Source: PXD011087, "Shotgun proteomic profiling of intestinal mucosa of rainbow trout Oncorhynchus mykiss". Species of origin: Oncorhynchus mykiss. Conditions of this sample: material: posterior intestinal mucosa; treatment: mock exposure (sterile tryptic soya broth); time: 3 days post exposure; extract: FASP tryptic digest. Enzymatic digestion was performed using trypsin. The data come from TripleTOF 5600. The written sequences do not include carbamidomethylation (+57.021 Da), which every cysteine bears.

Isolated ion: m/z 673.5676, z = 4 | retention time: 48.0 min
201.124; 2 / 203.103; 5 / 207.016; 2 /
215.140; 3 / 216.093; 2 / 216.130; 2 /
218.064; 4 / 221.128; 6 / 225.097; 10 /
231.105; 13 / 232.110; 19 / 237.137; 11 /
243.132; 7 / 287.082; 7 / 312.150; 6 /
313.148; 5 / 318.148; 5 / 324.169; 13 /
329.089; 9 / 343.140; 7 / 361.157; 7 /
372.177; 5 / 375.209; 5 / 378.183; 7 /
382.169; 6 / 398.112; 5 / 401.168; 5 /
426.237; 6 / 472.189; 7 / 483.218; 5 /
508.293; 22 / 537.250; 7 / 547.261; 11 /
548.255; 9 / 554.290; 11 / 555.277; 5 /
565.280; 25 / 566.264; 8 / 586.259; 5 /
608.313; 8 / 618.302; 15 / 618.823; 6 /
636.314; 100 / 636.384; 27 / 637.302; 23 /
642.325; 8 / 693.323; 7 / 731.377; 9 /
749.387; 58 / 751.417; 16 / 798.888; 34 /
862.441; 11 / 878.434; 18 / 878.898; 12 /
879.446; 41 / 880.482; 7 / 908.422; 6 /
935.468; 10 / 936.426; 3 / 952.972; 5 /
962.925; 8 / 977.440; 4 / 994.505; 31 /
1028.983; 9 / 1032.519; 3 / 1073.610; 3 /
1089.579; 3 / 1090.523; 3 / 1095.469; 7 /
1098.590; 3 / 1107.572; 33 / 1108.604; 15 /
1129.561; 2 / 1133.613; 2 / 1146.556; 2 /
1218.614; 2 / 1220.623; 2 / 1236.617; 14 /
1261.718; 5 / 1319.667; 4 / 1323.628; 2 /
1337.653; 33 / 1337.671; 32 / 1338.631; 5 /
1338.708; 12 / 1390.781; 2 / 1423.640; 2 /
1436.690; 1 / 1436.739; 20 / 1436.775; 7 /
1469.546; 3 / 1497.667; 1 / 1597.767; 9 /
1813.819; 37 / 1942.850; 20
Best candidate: VHSPSGALEGCCVTELDQDKYAVR
Assignment confidence: confident, 98%
Mass error: -0.6 ppm
Intensity explained: 64%
Cleavages seen: 16 of 23
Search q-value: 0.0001
Protein match: Filamin A (flna, A0A8C7P4Z3)
Protein positions: 2316-2339
Taxon: Oncorhynchus mykiss
Observed mass: 2690.241 Da
Order not shown by the fragments: V1-H2, P4-G6, D17-Q18, Y21-R24
Assignments:
201.124,VT internal
215.140,LE-CO internal
225.097,HS internal
237.137,b(2)
243.132,LE internal
313.148,PSGA internal
324.169,b(3)
361.157,CVT internal
426.237,PSGAL internal
508.293,y(4)
547.261,b(6)-H2O
548.255,b(11)++
554.290,y(9)++
555.277,PSGALE internal
565.280,b(6)
608.313,a(7)
618.302,b(7)-H2O
618.823,y(10)++
636.314,b(7)
636.384,y(5)
731.377,b(8)-H2O
749.387,b(8)
751.417,y(6)
798.888,y(13)++
862.441,y(7)-NH3
878.434,b(9)
878.898,y(14)++
935.468,b(10)
962.925,y(16)-H2O++
994.505,y(8)
1089.579,y(9)-H2O
1095.469,b(11)
1107.572,y(9)
1218.614,y(10)-H2O
1236.617,y(10)
1319.667,y(11)-H2O
1337.671,y(11)
1436.739,y(12)
1813.819,y(15)
1942.850,y(16)